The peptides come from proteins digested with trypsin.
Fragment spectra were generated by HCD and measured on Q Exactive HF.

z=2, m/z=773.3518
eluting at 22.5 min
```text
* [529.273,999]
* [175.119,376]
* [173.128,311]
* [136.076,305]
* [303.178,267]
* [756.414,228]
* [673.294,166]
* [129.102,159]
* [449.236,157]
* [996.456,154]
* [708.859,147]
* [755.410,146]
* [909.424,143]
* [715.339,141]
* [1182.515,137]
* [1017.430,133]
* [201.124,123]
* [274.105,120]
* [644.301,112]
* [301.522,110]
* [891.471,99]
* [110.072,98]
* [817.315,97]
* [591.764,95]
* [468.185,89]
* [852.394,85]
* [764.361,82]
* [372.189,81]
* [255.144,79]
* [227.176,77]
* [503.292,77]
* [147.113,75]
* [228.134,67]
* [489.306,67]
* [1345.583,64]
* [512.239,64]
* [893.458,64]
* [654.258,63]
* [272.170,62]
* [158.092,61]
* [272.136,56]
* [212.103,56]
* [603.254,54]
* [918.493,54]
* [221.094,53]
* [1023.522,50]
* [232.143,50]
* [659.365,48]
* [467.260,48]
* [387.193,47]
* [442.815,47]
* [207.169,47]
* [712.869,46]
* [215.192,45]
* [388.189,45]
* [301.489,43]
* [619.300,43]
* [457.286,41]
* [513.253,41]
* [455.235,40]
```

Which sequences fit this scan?
SLYGESGHADPEQR 0.99

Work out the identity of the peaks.
y1 +R: 175.12
y2 +Q: 303.18
y4 +PE: 529.27
y5 +D: 644.30
y6 +A: 715.34
y7 +H: 852.39
y8 +G: 909.42
y9 +S: 996.46
y11 +GE: 1182.52
y11++: 591.76
y12 +Y: 1345.58
y12++: 673.29
b2 +SL: 201.12
b10: 1017.43
y1-NH3: 158.09
a2: 173.13
internal YG: 221.09
internal GES: 274.11
imm. H: 110.07
imm. Y: 136.08

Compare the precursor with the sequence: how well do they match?
From the calculated m/z, 773.3501, an error of +2.3 ppm follows.